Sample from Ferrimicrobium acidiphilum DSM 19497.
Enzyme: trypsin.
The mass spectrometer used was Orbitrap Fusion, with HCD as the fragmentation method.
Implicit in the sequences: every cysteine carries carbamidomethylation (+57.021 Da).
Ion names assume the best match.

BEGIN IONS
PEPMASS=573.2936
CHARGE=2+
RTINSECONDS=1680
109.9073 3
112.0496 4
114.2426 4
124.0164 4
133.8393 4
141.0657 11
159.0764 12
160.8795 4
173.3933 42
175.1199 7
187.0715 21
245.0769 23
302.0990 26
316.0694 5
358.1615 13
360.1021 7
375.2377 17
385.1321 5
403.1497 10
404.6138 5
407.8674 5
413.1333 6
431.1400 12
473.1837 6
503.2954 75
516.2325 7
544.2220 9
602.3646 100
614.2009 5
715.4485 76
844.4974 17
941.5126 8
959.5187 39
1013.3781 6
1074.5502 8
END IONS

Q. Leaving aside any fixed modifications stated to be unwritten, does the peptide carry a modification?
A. None.

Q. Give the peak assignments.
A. 175.12: y1 +R, 375.24: y3 +TV, 503.30: y4 +Q, 602.36: y5 +V, 715.45: y6 +L, 844.50: y7 +E, 959.52: y8 +D, 1074.55: y9 +D, 187.07: b2 +AD, 302.10: b3 +D, 431.14: b4 +E, 544.22: b5 +L, 941.51: y8-H2O, 413.13: b4-H2O, 159.08: a2, 403.15: a4, 516.23: a5, 245.08: int(DE), 358.16: int(DEL), 360.10: int(DDE)

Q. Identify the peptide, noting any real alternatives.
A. ADDELVQTVR [confident]

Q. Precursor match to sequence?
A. The calculated m/z equals 573.2935; accordingly, the error equals +0.2 ppm.